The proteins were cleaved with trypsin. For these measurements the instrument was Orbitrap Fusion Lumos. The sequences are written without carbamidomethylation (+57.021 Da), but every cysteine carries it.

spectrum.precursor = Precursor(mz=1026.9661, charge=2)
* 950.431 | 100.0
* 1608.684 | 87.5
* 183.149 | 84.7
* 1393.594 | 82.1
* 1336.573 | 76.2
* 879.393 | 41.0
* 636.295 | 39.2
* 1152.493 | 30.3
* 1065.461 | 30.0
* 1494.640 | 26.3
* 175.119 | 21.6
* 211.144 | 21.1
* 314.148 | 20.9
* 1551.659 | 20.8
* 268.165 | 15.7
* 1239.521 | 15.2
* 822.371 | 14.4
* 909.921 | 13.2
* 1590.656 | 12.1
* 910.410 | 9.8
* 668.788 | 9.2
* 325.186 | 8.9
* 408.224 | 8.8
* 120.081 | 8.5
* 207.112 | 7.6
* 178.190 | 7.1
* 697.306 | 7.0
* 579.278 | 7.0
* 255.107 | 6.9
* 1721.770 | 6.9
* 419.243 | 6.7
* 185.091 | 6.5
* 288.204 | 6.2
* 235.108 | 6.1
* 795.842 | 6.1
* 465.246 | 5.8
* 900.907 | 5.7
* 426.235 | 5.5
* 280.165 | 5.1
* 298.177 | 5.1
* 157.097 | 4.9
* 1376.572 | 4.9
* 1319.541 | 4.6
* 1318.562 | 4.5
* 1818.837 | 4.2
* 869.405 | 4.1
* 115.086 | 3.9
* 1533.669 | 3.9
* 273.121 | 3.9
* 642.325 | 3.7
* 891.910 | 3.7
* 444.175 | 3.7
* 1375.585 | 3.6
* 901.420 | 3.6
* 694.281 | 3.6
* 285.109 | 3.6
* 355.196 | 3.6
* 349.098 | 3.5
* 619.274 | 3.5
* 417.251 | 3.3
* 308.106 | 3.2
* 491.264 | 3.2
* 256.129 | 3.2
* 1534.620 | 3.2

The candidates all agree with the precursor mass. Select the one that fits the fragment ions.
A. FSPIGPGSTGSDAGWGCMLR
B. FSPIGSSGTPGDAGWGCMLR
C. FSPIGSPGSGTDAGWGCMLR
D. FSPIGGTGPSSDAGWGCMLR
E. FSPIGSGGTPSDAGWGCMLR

Answer: D
Compare the matched b and y ions: 16 for A, 15 for B, 15 for C, 22 for D and 16 for E.

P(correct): 99%
Ion assignments: immonium F (120.081), SP-CO internal (157.097), y1 (175.119), PI-CO internal (183.149), SP internal (185.091), a2 (207.112), PI internal (211.144), b2 (235.108), TGP internal (256.129), PIG internal (268.165), GGTG internal (273.121), SPI-H2O internal (280.165), y2 (288.204), SPI internal (298.177), b3-H2O (314.148), PIGG internal (325.186), GCM internal (349.098), SPIG internal (355.196), y3 (419.243), PIGGT internal (426.235), y4 (579.278), y5-NH3 (619.274), y5 (636.295), b7-H2O (642.325), y12++ (668.788), y13++ (697.306), y16-H2O++ (795.842), y6 (822.371), y7 (879.393), y18-H2O++ (900.907), y18++ (909.921), y8 (950.431), y9 (1065.461), y10 (1152.493), y11 (1239.521), y12-H2O (1318.562), y12-NH3 (1319.541), y12 (1336.573), y13-H2O (1375.585), y13-NH3 (1376.572), y13 (1393.594), y14 (1494.640), y15-H2O (1533.669), y15-NH3 (1534.620), y15 (1551.659), y16-H2O (1590.656), y16 (1608.684), y17 (1721.770), y18 (1818.837)